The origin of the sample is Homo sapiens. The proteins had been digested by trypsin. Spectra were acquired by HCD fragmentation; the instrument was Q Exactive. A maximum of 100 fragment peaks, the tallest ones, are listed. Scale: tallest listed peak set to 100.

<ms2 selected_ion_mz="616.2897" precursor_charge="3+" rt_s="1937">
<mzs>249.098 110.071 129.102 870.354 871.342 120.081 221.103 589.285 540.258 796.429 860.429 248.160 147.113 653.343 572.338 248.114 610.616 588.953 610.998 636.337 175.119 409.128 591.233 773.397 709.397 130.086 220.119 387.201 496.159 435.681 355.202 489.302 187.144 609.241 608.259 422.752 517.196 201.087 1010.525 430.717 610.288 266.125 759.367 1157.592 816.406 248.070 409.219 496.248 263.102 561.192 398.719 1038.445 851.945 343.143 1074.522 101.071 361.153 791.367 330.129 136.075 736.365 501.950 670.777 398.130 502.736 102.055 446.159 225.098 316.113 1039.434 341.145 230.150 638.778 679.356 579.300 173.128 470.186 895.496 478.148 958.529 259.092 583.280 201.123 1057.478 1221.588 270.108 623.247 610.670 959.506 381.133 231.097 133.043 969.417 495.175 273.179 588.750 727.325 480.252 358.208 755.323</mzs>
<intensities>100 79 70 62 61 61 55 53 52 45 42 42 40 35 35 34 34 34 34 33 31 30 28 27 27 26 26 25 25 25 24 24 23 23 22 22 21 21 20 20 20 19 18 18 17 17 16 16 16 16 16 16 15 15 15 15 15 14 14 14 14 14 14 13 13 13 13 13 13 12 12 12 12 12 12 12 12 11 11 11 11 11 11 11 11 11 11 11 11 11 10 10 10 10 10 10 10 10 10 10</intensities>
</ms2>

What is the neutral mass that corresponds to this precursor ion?
1845.847 Da, obtained as 3 × (m/z − 1.00728).

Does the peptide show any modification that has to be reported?
Yes, this peptide has carbamidomethylation on C3 and oxidation on M11.

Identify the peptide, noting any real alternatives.
QHC[Carbamidomethyl]SLFDVSHM[Oxidation]LQTK (prob. 0.99)

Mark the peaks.
101.071 [a1], 110.071 [imm. H], 120.081 [imm. F], 129.102 [y1-H2O], 130.086 [y1-NH3], 133.043 [imm. C(cam)], 147.113 [y1], 173.128 [internal SL-CO], 201.123 [internal SL], 225.098 [internal SH], 230.150 [y2-H2O], 248.070 [internal C[Carbamidomethyl]S], 248.114 [b2-H2O], 248.160 [y2], 249.098 [b2-NH3], 263.102 [internal FD], 266.125 [b2], 343.143 [internal C[Carbamidomethyl]SL-H2O], 355.202 [y6-CH4SO++], 358.208 [y3-H2O], 361.153 [internal C[Carbamidomethyl]SL], 387.201 [y6++], 398.719 [y7-CH4SO++], 409.128 [b3-NH3], 430.717 [y7++], 435.681 [b7-H2O++], 480.252 [y8++], 489.302 [y4], 495.175 [b4-H2O], 496.159 [b4-NH3], 572.338 [y5-CH4SO], 608.259 [b5-H2O], 609.241 [b5-NH3], 610.288 [prec-H2O+++], 610.616 [prec-NH3+++], 636.337 [y5], 670.777 [b11-H2O++], 709.397 [y6-CH4SO], 727.325 [b12-H2O++], 755.323 [b6-H2O], 773.397 [y6], 791.367 [y13++], 796.429 [y7-CH4SO], 860.429 [y7], 870.354 [b7-H2O], 871.342 [b7-NH3], 895.496 [y8-CH4SO], 969.417 [b8-H2O], 1010.525 [y9-CH4SO], 1074.522 [y9], 1157.592 [y10-CH4SO], 1221.588 [y10]